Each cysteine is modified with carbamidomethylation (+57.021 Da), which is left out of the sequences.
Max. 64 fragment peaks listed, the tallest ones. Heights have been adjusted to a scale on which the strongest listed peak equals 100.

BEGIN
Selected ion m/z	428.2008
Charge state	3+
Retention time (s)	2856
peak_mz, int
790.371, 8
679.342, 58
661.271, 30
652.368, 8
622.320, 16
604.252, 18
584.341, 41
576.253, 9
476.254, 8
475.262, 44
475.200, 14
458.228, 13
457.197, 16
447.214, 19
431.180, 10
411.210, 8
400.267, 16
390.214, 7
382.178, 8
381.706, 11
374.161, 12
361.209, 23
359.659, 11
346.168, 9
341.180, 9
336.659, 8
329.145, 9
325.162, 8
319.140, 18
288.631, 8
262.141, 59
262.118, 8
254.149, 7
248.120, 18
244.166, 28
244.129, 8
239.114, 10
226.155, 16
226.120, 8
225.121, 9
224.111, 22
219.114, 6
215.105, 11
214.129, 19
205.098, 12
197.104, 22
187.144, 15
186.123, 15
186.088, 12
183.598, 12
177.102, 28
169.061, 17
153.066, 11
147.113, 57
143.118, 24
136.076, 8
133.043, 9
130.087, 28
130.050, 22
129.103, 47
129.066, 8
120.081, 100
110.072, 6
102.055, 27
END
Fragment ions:
147.11  y1 +K
262.14  y2 +D
361.21  y3 +V
622.32  y5 +FN
679.34  y6 +G
214.13  b2 +GR
374.16  b3 +C
604.25  b5 +TE
661.27  b6 +G
129.10  y1-18
130.09  y1-17
244.13  y2-18
458.23  y4-17
790.37  y7-18
197.10  b2-17
457.20  b4-18
346.17  a3
576.25  a5
177.10  int GF-28
205.10  int GF
215.11  int VD
262.12  int FN
319.14  int GFN
329.15  int NVD
102.06  imm. E
120.08  imm. F
133.04  imm. C(cam)
Proposed sequence: GRCTEGFNVDK
Certainty: very strong
Modifications: only the fixed ones | Calculated monoisotopic mass: 1281.5772 Da | Explained intensity: 57% | Bond coverage: 7 of 10 | Source protein: Vitronectin (VTN, P04004)

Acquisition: The sample was prepared from Homo sapiens. Conditions of this sample: material: colorectal tissue, microdissected cells (FFPE); clinical group: cancer. Protein digestion was performed with trypsin. Dissociation method: HCD.